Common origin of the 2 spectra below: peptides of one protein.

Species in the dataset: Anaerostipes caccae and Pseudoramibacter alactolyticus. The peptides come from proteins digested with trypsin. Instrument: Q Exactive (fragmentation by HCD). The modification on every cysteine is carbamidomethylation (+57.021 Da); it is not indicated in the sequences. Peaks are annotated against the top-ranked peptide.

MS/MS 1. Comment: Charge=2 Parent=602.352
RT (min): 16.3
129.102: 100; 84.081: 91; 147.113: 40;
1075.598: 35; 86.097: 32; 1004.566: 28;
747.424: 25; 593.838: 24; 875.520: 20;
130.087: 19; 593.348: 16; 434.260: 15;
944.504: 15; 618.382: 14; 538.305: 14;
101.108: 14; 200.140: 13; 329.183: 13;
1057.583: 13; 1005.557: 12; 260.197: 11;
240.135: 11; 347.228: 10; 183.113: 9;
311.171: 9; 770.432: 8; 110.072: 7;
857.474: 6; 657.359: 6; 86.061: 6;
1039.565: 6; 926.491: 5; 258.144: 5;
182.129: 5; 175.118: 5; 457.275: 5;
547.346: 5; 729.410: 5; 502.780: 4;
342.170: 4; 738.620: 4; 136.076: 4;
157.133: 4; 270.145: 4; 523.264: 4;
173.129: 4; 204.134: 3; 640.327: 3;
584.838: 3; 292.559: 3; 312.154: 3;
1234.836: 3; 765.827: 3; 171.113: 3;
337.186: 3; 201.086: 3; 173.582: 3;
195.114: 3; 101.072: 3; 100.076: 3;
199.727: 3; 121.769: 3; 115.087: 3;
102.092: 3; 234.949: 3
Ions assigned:
147.113 → y(1) +K
260.197 → y(2) +L
347.228 → y(3) +S
434.260 → y(4) +S
547.346 → y(5) +L
618.382 → y(6) +A
747.424 → y(7) +E
875.520 → y(8) +K
1004.566 → y(9) +E
502.780 → y(9)++
1075.598 → y(10) +A
538.305 → y(10)++
200.140 → b(2) +KA
329.183 → b(3) +E
457.275 → b(4) +K
657.359 → b(6) +EA
770.432 → b(7) +L
857.474 → b(8) +S
944.504 → b(9) +S
1057.583 → b(10) +L
129.102 → y(1)-H2O
130.087 → y(1)-NH3
729.410 → y(7)-H2O
182.129 → b(2)-H2O
183.113 → b(2)-NH3
311.171 → b(3)-H2O
312.154 → b(3)-NH3
640.327 → b(6)-NH3
926.491 → b(9)-H2O
1039.565 → b(10)-H2O
101.108 → a(1)
593.348 → precursor-H2O++
593.838 → precursor-NH3++
201.086 → int. AE
240.135 → int. EK-H2O
258.144 → int. EK
84.081 → immonium K-NH3
86.097 → immonium L/I
First choice: KAEKEALSSLK
Match confidence: high

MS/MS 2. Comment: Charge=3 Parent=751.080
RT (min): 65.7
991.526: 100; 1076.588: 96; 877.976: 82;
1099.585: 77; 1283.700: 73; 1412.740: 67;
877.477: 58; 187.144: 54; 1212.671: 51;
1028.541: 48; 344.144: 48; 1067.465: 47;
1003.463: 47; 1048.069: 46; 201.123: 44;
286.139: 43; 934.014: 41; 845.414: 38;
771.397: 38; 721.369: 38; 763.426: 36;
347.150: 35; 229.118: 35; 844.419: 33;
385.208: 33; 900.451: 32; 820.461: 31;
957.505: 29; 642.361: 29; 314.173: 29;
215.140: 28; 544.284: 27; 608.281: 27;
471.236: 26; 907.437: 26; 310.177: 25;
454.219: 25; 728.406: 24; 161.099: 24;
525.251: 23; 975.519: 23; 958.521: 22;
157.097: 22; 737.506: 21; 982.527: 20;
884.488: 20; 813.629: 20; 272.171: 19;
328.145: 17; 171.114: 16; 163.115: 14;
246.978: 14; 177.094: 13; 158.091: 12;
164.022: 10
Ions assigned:
310.177 → y(2) +YK
642.361 → y(5) +GFK
771.397 → y(6) +E
900.451 → y(7) +E
1028.541 → y(8) +K
1099.585 → y(9) +A
1212.671 → y(10) +I
1283.700 → y(11) +A
1412.740 → y(12) +E
763.426 → y(13)++ +L
877.477 → y(15)++ +DL
934.014 → y(16)++ +L
991.526 → y(17)++ +D
1048.069 → y(18)++ +I
1076.588 → y(19)++ +G
157.097 → b(2) +VG
385.208 → b(4) +ID
982.527 → y(17)-H2O++
171.114 → int. GI
201.123 → int. ID-CO
229.118 → int. ID
286.139 → int. GID
314.173 → int. LEA
344.144 → int. DLD
877.976 → y(15)++ iso1
First choice: VGIDLDLLEAIAKEEGFKYK
Match confidence: high

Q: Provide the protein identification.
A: ABC transporter, substrate-binding protein, family 3 (ANACAC_00234, B0M9L5, Anaerostipes caccae).

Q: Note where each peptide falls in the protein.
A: VGIDLDLLEAIAKEEGFKYK (56-75), KAEKEALSSLK (140-150).

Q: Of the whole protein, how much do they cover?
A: In residues: 31 of 268, or 12%.